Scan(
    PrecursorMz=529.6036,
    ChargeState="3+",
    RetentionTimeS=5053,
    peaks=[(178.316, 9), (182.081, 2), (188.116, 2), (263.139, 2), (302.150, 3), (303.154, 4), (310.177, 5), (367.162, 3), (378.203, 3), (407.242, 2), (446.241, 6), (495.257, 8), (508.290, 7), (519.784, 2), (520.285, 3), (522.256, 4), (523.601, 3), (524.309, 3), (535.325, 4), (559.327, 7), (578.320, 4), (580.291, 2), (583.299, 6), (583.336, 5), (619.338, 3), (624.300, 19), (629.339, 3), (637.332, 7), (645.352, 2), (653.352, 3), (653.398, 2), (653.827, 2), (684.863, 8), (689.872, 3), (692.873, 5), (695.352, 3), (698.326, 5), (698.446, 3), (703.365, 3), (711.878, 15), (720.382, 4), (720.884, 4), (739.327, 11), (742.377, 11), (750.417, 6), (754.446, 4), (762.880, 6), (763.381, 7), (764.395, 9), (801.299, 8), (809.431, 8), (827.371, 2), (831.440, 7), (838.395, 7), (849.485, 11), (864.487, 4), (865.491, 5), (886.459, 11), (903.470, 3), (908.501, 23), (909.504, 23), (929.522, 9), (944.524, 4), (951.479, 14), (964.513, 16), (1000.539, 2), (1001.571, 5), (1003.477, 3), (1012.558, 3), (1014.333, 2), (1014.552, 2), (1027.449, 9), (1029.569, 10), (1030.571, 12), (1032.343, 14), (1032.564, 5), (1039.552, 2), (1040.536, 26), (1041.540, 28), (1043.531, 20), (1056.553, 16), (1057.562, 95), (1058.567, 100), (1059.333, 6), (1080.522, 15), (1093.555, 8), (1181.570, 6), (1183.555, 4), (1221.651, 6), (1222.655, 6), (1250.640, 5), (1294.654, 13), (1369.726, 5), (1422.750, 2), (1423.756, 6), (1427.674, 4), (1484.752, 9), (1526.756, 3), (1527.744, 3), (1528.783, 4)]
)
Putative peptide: SDFKEDVIETIKY (99%)
PTMs: none | Calculated monoisotopic mass: 1585.7876 Da | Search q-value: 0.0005 | Protein match: Low-density lipoprotein receptor-related protein 2 (LRP2, P98164) | Position in protein: 4247-4259 | Order not fixed by the main ion series: none
Fragment matches: 182.081 (y1); 310.177 (y2); 367.162 (c3); 407.242 (z3); 495.257 (c4); 508.290 (z4); 523.601 (p-H2O+++); 524.309 (y4); 619.338 (y10++); 624.300 (c5); 637.332 (z5); 653.352 (y5); 684.863 (z11++); 692.873 (y11++); 703.365 (b12++); 711.878 (c12++); 739.327 (c6); 742.377 (z12++); 750.417 (z6); 838.395 (c7); 849.485 (z7); 951.479 (c8); 964.513 (z8); 1080.522 (c9); 1093.555 (z9); 1181.570 (c10); 1221.651 (z10); 1222.655 (z10+H); 1294.654 (c11); 1369.726 (z11+H); 1422.750 (c12); 1484.752 (z12+H)

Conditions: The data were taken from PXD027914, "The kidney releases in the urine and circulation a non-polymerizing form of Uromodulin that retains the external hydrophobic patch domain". In terms of species, the sample is from Homo sapiens. Experimental condition: method: Orbitrap Fusion Lumos, chymotrypsin digest, EThcD. The sample was digested using chymotrypsin. Tandem mass spectra were obtained by EThcD.